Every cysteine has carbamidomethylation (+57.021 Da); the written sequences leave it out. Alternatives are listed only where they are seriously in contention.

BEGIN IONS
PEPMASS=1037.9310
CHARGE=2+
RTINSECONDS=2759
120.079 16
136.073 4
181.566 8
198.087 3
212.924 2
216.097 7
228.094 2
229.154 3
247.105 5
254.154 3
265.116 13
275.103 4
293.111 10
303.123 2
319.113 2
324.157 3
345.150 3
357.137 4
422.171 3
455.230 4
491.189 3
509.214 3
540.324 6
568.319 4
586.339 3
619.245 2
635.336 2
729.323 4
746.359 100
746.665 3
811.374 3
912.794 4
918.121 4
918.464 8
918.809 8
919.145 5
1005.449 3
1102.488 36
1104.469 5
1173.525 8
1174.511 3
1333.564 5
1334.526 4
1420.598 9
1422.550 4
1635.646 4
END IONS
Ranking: {"EYFSQSCAPGSDPRSNLC": "90%"}
Monoisotopic mass: 2073.8520 Da | Precursor mass error: -2.2 ppm | Bond coverage: 7 of 17 | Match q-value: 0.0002 | Organism: Homo sapiens | Measured neutral mass: 2073.847 Da | Order taken from the database: E1-Y2, F3-Q5, G10-D12, P13-C18
Peaks accounted for:
m/z 746.359: y6
m/z 1005.449: y9
m/z 1102.488: y10
m/z 1173.525: y11
m/z 1333.564: y12
m/z 1420.598: y13
m/z 293.111: b2
m/z 729.323: y6-NH3
m/z 275.103: b2-H2O
m/z 422.171: b3-H2O
m/z 265.116: a2
m/z 198.087: int(SQ-H2O)
m/z 216.097: int(SQ)
m/z 357.137: int(PGSD)
m/z 568.319: int(PRSNL)
m/z 120.079: imm(F)
m/z 136.073: imm(Y)

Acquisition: Species: Homo sapiens. Endogenous (native) tear fluid peptides were profiled to characterise circulating O-glycopeptides and how O-glycan proximity affects proteolytic cleavage. Tear fluid from two individual donors and one pooled sample was analysed label-free without enzymatic digestion. The workflow contained no protease digestion step. Acquisition details: instrument Orbitrap Eclipse, fragmentation HCD.